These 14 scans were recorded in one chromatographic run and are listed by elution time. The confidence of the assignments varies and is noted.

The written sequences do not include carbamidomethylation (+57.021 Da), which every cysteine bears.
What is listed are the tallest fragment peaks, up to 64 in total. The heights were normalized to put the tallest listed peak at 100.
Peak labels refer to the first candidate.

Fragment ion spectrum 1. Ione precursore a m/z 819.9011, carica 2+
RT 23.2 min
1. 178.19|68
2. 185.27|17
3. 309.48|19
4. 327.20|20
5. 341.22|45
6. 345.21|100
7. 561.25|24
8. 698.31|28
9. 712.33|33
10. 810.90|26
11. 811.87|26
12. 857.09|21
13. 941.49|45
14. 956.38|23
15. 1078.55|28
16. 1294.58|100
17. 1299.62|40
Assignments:
* 1294.58 = b12
* 345.21 = y3
* 941.49 = y9
* 712.33 = y13++
* 698.31 = b6
* 1078.55 = y10
* 810.90 = p-H2O++
* 561.25 = b5
* 956.38 = b8
* 327.20 = y3-H2O
Peptide call: SKTEDHEEAGPLPTK 0.90
Chemical formula: C69H111N19O27; Theoretical neutral mass: 1637.7897 Da; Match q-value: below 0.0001

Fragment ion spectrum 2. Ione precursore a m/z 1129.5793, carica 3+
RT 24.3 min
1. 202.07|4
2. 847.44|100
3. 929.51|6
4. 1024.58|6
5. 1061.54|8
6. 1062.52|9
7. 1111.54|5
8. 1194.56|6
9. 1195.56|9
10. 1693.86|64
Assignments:
* 847.44 = b15++
* 1693.86 = b15
Peptide call: ALVM[+15.9949]YSNLDLKTQEAYEMAVRGLIRPM[+15.9949]NK 0.25 or ALVM[+15.9949]YSNLDLKTQEAYEM[+15.9949]AVRGLIRPMNK 0.25 or ALVMYSNLDLKTQEAYEM[+15.9949]AVRGLIRPM[+15.9949]NK 0.10

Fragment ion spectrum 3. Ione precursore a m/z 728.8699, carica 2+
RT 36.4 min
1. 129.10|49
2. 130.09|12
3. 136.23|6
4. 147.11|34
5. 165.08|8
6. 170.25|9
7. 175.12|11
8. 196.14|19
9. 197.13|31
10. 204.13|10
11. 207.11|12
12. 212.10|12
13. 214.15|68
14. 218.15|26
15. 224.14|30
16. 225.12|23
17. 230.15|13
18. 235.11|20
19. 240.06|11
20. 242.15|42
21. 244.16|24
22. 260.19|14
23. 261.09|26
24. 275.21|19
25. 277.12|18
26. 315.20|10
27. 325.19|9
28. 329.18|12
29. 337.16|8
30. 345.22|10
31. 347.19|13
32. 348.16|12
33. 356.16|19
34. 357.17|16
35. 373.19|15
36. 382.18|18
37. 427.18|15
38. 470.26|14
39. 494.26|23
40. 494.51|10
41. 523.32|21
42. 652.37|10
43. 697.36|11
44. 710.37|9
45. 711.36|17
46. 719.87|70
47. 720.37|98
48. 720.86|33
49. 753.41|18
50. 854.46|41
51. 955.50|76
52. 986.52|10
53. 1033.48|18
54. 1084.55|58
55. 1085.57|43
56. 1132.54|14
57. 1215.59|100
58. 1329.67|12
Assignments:
* 1215.59 = y10
* 720.37 = p-H2O++ isotope
* 955.50 = y8
* 719.87 = p-H2O++
* 214.15 = a2
* 1084.55 = y9
* 129.10 = y1-H2O
* 242.15 = b2
* 854.46 = y7
* 147.11 = y1
* 224.14 = b2-H2O
* 261.09 = internal-ME
* 225.12 = b2-NH3
* 523.32 = y4
* 356.16 = b3-NH3
* 275.21 = y2
* 277.12 = internal-EF
* 753.41 = y6
* 373.19 = b3
* 230.15 = internal-TK
* 130.09 = y1-NH3
* 652.37 = y5
Peptide call: QLMETTTEFTKK 0.99
Chemical formula: C63H105N15O22S; Theoretical neutral mass: 1455.7279 Da; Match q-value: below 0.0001

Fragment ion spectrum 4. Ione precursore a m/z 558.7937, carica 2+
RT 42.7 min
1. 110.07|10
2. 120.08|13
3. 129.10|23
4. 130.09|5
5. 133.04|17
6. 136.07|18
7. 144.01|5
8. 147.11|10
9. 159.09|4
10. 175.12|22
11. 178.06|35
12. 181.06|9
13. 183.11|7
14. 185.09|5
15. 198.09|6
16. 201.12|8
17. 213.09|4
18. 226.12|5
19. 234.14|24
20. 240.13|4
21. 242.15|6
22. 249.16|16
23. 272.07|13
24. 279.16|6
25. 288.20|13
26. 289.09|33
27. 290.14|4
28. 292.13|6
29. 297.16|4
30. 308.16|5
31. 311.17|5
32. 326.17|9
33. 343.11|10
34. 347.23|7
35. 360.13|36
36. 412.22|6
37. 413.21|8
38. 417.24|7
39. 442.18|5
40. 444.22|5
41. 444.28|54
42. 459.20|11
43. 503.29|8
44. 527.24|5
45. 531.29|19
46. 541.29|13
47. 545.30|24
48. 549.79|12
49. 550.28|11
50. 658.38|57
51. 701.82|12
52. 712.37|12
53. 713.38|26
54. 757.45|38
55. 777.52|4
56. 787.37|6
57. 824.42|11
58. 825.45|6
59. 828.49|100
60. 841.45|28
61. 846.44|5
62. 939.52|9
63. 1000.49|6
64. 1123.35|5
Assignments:
* 828.49 = y7
* 658.38 = y5
* 757.45 = y6
* 360.13 = b3
* 289.09 = b2
* 545.30 = y4
* 175.12 = y1
* 133.04 = a1
* 288.20 = y2
* 272.07 = b2-NH3
* 549.79 = p-H2O++
* 550.28 = p-NH3++
* 459.20 = b4
* 343.11 = b3-NH3
* 939.52 = y8-NH3
* 417.24 = y3
* 242.15 = internal-IQ
* 442.18 = b4-NH3
Peptide call: CQAVIQELR 0.99
Chemical formula: C46H81N15O15S; Theoretical neutral mass: 1115.5757 Da; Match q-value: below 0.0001

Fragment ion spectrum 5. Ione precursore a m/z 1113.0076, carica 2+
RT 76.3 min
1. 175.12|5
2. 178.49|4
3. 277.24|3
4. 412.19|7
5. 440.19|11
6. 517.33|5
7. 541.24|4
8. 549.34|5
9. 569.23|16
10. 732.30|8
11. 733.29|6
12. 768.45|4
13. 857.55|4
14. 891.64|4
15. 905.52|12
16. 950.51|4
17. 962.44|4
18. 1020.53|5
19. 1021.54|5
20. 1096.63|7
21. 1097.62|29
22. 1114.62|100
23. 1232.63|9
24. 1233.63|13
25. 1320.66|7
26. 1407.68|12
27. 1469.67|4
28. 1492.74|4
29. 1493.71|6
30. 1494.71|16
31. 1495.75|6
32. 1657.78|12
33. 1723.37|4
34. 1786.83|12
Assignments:
* 569.23 = b6
* 1233.63 = y11 isotope
* 905.52 = y8
* 440.19 = b5
* 1232.63 = y11
* 732.30 = b7
* 412.19 = a5
* 1493.71 = y14
* 175.12 = y1
* 541.24 = a6
Peptide call: SGSAHEYSSSPDDAIFQSLAR 0.90
Chemical formula: C94H141N27O36; Theoretical neutral mass: 2224.0033 Da; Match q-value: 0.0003

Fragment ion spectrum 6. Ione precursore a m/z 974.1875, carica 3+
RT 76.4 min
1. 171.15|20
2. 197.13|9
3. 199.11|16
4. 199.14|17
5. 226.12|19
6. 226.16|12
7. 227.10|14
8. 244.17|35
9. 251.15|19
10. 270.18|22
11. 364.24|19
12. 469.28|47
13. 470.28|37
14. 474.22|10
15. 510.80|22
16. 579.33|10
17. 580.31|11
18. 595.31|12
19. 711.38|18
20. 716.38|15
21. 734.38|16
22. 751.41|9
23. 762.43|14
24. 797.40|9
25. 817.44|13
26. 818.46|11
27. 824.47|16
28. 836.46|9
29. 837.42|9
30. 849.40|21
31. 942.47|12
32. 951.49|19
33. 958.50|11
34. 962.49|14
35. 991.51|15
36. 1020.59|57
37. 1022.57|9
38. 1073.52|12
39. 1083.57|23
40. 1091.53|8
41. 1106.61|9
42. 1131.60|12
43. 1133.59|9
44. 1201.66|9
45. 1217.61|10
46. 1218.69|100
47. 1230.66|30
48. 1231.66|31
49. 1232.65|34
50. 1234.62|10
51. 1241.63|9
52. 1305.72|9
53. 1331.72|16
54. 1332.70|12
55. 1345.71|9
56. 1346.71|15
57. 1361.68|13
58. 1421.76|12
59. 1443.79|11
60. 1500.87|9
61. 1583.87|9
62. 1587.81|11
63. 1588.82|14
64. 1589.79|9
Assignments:
* 1218.69 = y12
* 1020.59 = y10
* 469.28 = y5
* 470.28 = b4
* 244.17 = y2
* 510.80 = y10++
* 226.12 = internal-PGA
* 711.38 = y7
* 824.47 = y8
* 942.47 = b19-NH3++
* 595.31 = internal-PGPTLE
* 226.16 = y2-H2O
* 580.31 = y6-NH3
* 1443.79 = y15
* 1305.72 = b12
* 1201.66 = y12-NH3
Peptide call: LNKNPGPTLELQDGPGAPTPVLNQPGAPK 0.90
Chemical formula: C129H210N36O41; Theoretical neutral mass: 2919.5454 Da; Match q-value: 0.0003
Probable second peptide in the scan: VVAAPQRPGTEPQPEMPDTVLQSETLK [z=3] - b2 199.14, b3 270.18, y11 1230.66, b13 1331.72, y14 1587.81

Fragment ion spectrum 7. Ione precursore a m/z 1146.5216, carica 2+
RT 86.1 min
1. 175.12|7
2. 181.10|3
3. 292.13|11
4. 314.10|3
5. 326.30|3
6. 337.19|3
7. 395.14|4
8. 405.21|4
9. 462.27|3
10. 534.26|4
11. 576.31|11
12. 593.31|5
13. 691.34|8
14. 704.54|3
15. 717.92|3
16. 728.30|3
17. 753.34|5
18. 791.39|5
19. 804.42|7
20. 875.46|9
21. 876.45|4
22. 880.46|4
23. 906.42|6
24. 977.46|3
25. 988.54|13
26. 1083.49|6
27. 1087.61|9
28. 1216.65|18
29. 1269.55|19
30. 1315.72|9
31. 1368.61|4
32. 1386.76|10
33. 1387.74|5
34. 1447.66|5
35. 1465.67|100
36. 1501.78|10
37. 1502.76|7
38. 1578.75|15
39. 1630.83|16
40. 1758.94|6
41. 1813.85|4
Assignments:
* 1465.67 = y13
* 1269.55 = y11
* 1578.75 = y14
* 175.12 = y1
* 1083.49 = y9
* 906.42 = b8-H2O
* 593.31 = y5
* 753.34 = y6
* 1447.66 = y13-H2O
* 1368.61 = y12
Peptide call: VYGCSFLPVGETTQCPSYAR 0.90
Chemical formula: C100H150N26O32S2; Theoretical neutral mass: 2291.0351 Da; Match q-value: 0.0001
Probable second peptide in the scan: YQLEKEDAVEVLAIDNTSVR [z=2] - b2 292.13, b3 405.21, y4 462.27, y5 576.31, y6 691.34, b6 791.39, y7 804.42, y8 875.46, b8 977.46, y9 988.54, y10 1087.61, y11 1216.65, y12 1315.72, y13 1386.76, y14 1501.78, y15 1630.83

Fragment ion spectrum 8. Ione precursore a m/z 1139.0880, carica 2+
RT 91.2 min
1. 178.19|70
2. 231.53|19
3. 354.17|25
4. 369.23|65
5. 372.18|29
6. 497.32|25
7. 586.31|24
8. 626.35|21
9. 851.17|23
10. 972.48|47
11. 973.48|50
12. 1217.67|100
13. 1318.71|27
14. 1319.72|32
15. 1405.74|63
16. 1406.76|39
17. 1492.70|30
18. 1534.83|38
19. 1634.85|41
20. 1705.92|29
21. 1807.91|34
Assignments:
* 1217.67 = y10
* 369.23 = y3
* 1405.74 = y12
* 1634.85 = y14
* 1319.72 = y11 isotope
* 372.18 = b3
* 1318.71 = y11
* 497.32 = y4
* 354.17 = b3-H2O
Peptide call: EIEVTATQSTPSFLFEKPPR 0.90
Chemical formula: C103H161N25O33; Theoretical neutral mass: 2276.1689 Da; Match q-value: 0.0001

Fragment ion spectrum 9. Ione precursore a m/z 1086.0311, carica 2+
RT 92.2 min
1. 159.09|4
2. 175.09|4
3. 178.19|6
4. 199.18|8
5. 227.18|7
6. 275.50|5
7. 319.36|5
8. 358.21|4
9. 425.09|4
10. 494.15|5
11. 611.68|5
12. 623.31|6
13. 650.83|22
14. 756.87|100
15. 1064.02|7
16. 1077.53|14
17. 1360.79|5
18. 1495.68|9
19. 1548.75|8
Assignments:
* 756.87 = y13++
* 650.83 = y11++
* 1077.53 = p-NH3++
* 199.18 = a2
* 1548.75 = b13
* 227.18 = b2
* 623.31 = y5
* 358.21 = b3
* 159.09 = imm(W)
Peptide call: LIMWDPDRYGTTVPYTSR 0.90
Chemical formula: C98H147N25O29S; Theoretical neutral mass: 2170.0517 Da; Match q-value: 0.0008

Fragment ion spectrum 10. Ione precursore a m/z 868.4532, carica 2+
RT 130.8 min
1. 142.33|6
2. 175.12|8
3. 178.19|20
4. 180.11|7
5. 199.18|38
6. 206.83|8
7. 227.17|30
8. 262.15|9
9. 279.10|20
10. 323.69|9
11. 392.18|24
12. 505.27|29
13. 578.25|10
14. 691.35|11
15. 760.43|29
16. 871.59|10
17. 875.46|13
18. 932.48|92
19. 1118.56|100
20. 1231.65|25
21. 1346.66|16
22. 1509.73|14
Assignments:
* 1118.56 = y10
* 932.48 = y9
* 199.18 = a2
* 227.17 = b2
* 505.27 = b4
* 760.43 = y7
* 1231.65 = y11
* 392.18 = internal-LYD
* 279.10 = internal-YD
* 1346.66 = y12
* 1509.73 = y13
* 875.46 = y8
* 262.15 = y2
* 175.12 = y1
Peptide call: LLYDIWGDTVNIASR 0.99
Chemical formula: C79H122N20O24; Theoretical neutral mass: 1734.8941 Da; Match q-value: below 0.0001

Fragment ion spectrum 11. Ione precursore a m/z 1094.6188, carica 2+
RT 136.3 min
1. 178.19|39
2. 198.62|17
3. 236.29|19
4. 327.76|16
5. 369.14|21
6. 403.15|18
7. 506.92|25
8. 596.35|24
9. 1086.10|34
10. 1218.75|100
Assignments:
* 1218.75 = y11
* 1086.10 = p-NH3++
* 596.35 = y5
* 369.14 = b4-NH3
Peptide call: QAADLTQELPSVLLLHQLAK 0.60

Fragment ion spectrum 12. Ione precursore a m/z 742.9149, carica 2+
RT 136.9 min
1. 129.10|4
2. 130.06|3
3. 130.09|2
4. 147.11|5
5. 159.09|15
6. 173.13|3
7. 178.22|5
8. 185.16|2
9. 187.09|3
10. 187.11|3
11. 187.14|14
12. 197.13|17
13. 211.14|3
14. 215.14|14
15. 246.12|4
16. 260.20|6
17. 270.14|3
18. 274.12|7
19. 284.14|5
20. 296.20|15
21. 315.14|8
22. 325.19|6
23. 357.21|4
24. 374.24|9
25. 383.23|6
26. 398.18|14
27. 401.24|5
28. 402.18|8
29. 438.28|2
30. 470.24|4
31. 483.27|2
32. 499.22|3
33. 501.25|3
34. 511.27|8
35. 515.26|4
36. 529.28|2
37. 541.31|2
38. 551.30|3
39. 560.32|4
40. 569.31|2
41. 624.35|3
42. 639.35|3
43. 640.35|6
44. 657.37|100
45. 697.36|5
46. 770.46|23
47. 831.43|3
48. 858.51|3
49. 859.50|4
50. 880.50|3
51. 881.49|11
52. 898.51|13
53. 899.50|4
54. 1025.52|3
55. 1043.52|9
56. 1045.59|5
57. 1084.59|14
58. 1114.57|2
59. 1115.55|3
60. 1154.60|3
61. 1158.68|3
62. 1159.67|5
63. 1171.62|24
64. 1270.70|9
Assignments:
* 657.37 = y5
* 1171.62 = y9
* 770.46 = y6
* 197.13 = b2-H2O
* 159.09 = imm(W)
* 296.20 = b3-H2O
* 187.14 = a2
* 1084.59 = y8
* 215.14 = b2
* 398.18 = internal-PWN
* 898.51 = y7
* 881.49 = y7-NH3
* 374.24 = y3
* 1270.70 = y10
* 511.27 = internal-IPWN
* 315.14 = internal-WQ
* 402.18 = internal-SWQ
* 274.12 = internal-SW
* 640.35 = y5-NH3
* 260.20 = y2
* 383.23 = b4-H2O
* 147.11 = y1
* 401.24 = b4
* 284.14 = internal-PW
* 697.36 = b6-H2O
* 246.12 = internal-SW-CO
* 357.21 = y3-NH3
* 129.10 = y1-H2O
* 560.32 = y4
* 515.26 = internal-SWQI
* 187.11 = internal-VS
* 1154.60 = y9-NH3
* 211.14 = internal-IP
* 569.31 = b5-H2O
* 130.09 = y1-NH3
Peptide call: LTVSWQIPWNLK 0.99
Chemical formula: C72H109N17O17; Theoretical neutral mass: 1483.8187 Da; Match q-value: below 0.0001

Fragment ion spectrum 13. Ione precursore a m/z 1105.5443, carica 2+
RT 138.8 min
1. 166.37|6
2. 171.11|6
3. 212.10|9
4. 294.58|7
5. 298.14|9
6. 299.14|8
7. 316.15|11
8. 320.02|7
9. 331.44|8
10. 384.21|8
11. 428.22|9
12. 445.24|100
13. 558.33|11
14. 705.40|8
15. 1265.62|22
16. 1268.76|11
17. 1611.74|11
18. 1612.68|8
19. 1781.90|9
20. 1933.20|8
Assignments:
* 445.24 = y4
* 1265.62 = y11
* 316.15 = b3
* 1611.74 = y14
* 558.33 = y5
* 428.22 = y4-NH3
* 298.14 = b3-H2O
* 212.10 = internal-PN
* 299.14 = internal-PNS
* 705.40 = y6
* 171.11 = internal-LG
Peptide call: LDSLGLCSVSCALEFIPNSK 0.90
Chemical formula: C95H156N24O32S2; Theoretical neutral mass: 2209.0759 Da; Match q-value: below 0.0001

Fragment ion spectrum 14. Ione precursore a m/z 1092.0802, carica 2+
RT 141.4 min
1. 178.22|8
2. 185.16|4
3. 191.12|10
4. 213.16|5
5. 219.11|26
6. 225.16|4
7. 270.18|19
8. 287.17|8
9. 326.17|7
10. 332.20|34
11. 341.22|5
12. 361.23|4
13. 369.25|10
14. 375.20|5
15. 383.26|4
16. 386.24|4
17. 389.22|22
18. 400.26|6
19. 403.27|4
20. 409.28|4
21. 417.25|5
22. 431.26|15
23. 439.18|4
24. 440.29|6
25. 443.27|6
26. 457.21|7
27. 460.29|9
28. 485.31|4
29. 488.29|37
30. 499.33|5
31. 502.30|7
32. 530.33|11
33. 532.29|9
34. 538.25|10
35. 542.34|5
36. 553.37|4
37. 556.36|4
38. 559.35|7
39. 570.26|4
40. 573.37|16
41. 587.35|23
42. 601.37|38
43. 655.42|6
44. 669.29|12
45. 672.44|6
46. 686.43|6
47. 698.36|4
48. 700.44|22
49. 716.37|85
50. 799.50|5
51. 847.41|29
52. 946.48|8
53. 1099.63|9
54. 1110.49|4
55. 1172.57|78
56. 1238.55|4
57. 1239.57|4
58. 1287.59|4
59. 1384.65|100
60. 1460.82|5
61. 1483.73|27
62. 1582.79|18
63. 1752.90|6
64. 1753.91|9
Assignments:
* 1384.65 = y12
* 716.37 = y6
* 1172.57 = y10
* 601.37 = b6
* 488.29 = b5
* 332.20 = b3
* 847.41 = y7
* 1483.73 = y13
* 219.11 = b2
* 700.44 = b7
* 270.18 = internal-LVG
* 1582.79 = y14
* 573.37 = a6
* 431.26 = b4
* 669.29 = internal-PDPEVM
* 191.12 = a2
* 369.25 = internal-VGIV
* 538.25 = internal-PDPEV
* 460.29 = a5
* 532.29 = y4
* 1753.91 = y16 isotope
* 946.48 = y8
* 326.17 = internal-PEV
* 457.21 = internal-PEVM
* 672.44 = a7
* 1752.90 = y16
* 799.50 = b8
* 213.16 = internal-LV
* 570.26 = internal-PSWAQ
* 1287.59 = y11
* 403.27 = a4
* 409.28 = internal-IVVP
* 383.26 = internal-LVGI
* 185.16 = internal-LV-CO
* 698.36 = y6-H2O
Peptide call: AFLVGIVVPDPEVMPSWAQK 0.99
Chemical formula: C103H159N23O27S; Theoretical neutral mass: 2182.1496 Da; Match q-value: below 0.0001

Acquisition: Biological source: Homo sapiens. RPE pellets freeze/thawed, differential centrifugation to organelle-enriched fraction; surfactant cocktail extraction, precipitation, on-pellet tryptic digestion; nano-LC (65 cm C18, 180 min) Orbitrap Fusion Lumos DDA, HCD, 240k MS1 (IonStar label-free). Recorded for this sample: material: retinal pigment epithelium, organelle-enriched fraction; clinical group: no AMD (Minnesota Grading System stage 1). The proteins had been digested by trypsin. The instrument was Orbitrap Fusion Lumos.